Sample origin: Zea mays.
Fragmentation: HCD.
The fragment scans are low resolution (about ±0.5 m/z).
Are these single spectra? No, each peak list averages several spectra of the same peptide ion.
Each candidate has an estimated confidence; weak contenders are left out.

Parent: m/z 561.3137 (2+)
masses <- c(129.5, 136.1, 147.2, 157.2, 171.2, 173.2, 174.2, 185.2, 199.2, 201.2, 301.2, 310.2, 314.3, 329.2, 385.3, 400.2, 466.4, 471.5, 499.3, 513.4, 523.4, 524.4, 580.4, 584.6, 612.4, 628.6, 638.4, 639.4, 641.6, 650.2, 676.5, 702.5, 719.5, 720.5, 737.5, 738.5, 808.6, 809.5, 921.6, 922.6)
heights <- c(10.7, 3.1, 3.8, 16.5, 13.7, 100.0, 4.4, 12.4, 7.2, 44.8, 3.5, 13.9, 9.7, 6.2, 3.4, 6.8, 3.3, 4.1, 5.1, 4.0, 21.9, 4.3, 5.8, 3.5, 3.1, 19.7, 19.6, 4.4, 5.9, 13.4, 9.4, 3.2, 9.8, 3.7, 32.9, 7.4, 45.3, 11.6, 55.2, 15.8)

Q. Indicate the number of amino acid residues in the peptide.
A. Residue count: 11.

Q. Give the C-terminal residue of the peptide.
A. K, that is, lysine.

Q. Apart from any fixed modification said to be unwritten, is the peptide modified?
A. Modifications to report: none.

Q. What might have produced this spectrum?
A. TVIAVDGGVYK (prob. 0.99)

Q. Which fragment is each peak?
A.
136.1 immonium Y
147.2 y1
173.2 a2
201.2 b2
310.2 y2
314.3 b3
385.3 b4
523.4 y5
524.4 y5 iso1
638.4 y6
639.4 y6 iso1
719.5 y7-18
737.5 y7
738.5 y7 iso1
808.6 y8
809.5 y8 iso1
921.6 y9
922.6 y9 iso1

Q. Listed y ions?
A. y1, y2, y5, y6, y7, y8 and y9.